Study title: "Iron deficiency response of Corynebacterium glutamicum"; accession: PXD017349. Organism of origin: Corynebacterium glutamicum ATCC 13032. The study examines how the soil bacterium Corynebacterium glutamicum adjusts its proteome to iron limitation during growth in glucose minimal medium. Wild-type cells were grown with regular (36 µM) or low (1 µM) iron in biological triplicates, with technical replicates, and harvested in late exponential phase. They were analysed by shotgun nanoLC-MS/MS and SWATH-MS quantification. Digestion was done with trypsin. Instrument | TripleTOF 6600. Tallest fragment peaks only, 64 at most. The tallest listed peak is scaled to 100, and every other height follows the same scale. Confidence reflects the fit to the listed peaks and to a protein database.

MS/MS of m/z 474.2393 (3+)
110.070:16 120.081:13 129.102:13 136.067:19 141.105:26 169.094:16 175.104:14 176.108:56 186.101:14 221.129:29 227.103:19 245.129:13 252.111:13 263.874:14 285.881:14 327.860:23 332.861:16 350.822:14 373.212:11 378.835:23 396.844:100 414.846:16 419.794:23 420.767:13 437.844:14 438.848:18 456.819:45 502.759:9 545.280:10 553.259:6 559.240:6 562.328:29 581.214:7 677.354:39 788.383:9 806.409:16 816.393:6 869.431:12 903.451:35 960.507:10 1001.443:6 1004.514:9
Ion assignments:
m/z 562.328: y5
m/z 677.354: y6
m/z 806.409: y7
m/z 903.451: y8
m/z 1004.514: y9
m/z 502.759: y9^2+
m/z 788.383: y7-H2O
m/z 221.129: a2
m/z 120.081: Imm-F
Rank 1: FTPATPEDKSATR
Conf.: 90%
Mods: none
Molecular formula: C61H97N17O22
Theoretical neutral mass: 1419.6994 Da
Precursor mass error: -2.3 ppm
Cleavages seen: 5 of 12
Protein match: GDP-mannose-dependent monoacylated alpha-(1-6)-phosphatidylinositol monomannoside mannosyltransferase (pimB, Q8NNK8)
Neutral mass: 1419.696 Da
Stretches of unproven order: F1-A4, K9-R13